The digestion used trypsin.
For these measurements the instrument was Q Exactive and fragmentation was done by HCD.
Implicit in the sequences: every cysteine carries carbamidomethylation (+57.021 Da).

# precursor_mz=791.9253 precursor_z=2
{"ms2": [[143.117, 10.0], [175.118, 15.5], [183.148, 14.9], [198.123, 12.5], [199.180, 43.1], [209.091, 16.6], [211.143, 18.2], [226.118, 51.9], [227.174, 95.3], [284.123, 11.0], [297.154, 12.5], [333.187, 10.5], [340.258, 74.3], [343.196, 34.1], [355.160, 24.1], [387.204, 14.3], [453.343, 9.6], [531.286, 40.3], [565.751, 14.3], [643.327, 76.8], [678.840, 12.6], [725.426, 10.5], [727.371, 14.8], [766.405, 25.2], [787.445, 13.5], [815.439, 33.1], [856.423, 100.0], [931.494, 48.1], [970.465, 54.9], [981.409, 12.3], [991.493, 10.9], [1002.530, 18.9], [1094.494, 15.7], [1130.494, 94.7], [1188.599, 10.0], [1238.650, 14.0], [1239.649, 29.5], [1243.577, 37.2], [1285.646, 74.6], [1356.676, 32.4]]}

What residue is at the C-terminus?
It is arginine (R).

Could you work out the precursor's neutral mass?
Multiplying (m/z − 1.00728) by 2 gives a neutral mass of 1581.836 Da.

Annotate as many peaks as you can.
y1 = 175.12; y3 = 333.19; y5 = 531.29; y8 = 856.42; y9 = 970.47; y10 = 1130.49; y10^2 = 565.75; y11 = 1243.58; y12^2 = 678.84; b2 = 227.17; b3 = 340.26; b4 = 453.34; a2 = 199.18; internal-LIC = 387.20

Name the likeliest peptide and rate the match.
LLLICNPNNPTGTR (probable)

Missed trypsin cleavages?
There are none.

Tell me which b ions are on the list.
b2, b3 and b4.